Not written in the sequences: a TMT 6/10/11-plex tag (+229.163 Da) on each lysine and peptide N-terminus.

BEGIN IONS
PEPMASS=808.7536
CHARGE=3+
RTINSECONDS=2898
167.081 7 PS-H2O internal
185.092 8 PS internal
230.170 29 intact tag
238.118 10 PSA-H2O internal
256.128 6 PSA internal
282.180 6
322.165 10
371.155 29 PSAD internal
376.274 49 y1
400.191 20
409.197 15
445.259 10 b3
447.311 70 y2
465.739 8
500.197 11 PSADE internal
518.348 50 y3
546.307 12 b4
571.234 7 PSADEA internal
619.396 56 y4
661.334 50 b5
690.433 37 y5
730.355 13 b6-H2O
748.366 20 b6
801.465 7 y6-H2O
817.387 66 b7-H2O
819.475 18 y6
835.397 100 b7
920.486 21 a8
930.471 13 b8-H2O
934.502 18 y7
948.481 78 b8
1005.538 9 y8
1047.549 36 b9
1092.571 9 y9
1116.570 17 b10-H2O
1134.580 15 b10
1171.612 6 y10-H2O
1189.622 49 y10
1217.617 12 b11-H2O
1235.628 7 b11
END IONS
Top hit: GGTTDSSLVSTPSADEATAAK
Match probability: 99%
Also possible: -
Chemical formula: C95[13C]8H172N24[15N]2O40; Backbone bonds with an ion: 18 of 20; Organism: Drosophila melanogaster; Precursor neutral mass: 2423.239 Da

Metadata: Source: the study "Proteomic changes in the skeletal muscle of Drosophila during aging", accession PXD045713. Material from Drosophila melanogaster was analysed. The sample: run type: fraction series; strain: w1118; material: thorax (skeletal muscle), male; mixed conditions: age 1 week and 8 weeks; fraction: 3. Proteins were digested with trypsin. Tandem mass spectra were obtained on Orbitrap Fusion by means of HCD fragmentation.